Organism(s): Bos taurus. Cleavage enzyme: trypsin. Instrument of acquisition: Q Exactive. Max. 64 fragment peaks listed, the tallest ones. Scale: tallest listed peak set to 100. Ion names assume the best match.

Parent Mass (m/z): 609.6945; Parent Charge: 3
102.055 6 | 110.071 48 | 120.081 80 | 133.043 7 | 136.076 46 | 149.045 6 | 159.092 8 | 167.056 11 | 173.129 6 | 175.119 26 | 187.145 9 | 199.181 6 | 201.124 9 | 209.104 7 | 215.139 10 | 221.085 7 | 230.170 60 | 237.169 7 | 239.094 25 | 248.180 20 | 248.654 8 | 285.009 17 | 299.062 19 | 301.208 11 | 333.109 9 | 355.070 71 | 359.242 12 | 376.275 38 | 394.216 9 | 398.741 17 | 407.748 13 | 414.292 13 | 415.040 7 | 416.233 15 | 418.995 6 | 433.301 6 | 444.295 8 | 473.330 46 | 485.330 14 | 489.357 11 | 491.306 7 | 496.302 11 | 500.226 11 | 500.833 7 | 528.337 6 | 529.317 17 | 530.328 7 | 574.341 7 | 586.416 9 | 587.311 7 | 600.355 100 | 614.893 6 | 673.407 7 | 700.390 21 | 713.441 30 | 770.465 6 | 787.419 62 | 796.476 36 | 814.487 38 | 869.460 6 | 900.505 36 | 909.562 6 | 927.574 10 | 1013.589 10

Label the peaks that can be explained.
175.119 y(1) +R
359.242 y(3) +AL
496.302 y(4) +H
248.654 y(4)²⁺
700.390 y(6) +GF
787.419 y(7) +S
394.216 y(7)²⁺
900.505 y(8) +L
1013.589 y(9) +L
301.208 b(1) +[TMT6plex]-A
414.292 b(2) +I
485.330 b(3) +A
600.355 b(4) +D
713.441 b(5) +I
814.487 b(6) +T
927.574 b(7) +L
796.476 b(6)-H2O
909.562 b(7)-H2O
173.129 int LS-CO
187.145 int IT-CO
201.124 int LS
209.104 int HA
215.139 int IT
110.071 Imm-H
120.081 Imm-F
230.170 cleaved tag

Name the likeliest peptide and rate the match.
[TMT6plex]-AIADITLLSGFHALR (99%)

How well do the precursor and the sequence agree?
Against the calculated m/z of 609.6945, the error is 0.0 ppm.

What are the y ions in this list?
y1, y3, y4, y6, y7, y8 and y9.

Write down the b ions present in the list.
b1, b2, b3, b4, b5, b6 and b7.

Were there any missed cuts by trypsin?
There are none.